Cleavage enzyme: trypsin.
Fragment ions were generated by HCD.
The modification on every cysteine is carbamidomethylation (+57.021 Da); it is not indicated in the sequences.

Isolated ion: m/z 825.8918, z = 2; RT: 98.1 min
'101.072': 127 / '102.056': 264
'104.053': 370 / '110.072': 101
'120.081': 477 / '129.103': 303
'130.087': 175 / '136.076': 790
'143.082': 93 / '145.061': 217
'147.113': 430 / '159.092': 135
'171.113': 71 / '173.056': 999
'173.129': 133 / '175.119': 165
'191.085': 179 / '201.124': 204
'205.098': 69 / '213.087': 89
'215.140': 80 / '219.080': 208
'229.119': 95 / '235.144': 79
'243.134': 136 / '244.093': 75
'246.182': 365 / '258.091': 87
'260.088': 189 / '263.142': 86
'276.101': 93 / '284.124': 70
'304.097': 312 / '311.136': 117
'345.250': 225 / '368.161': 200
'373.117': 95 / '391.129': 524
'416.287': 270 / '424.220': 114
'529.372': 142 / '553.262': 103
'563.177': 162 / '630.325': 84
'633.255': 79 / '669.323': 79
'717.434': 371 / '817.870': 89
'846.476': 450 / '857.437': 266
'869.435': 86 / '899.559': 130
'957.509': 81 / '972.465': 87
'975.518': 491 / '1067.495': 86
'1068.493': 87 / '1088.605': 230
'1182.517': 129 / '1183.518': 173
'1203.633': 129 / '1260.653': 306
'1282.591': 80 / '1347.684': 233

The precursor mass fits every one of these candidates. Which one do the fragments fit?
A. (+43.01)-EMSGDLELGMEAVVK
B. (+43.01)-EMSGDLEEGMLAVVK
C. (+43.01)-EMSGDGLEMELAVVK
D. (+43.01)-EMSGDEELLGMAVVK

Answer: B

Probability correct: 99%
Peak assignments: 102.06 is immonium E; 104.05 is immonium M; 129.10 is y1-H2O; 130.09 is y1-NH3; 145.06 is a1; 147.11 is y1; 171.11 is internal AV; 173.06 is b1; 191.09 is internal MS-CO; 201.12 is internal DL-CO; 215.14 is internal LE-CO; 219.08 is internal MS; 229.12 is internal DL; 243.13 is internal LE; 246.18 is y2; 260.09 is internal SGD; 276.10 is a2; 304.10 is b2; 345.25 is y3; 373.12 is b3-H2O; 391.13 is b3; 416.29 is y4; 529.37 is y5; 563.18 is b5; 717.43 is y7; 846.48 is y8; 957.51 is y9-H2O; 975.52 is y9; 1088.61 is y10; 1203.63 is y11; 1260.65 is y12; 1347.68 is y13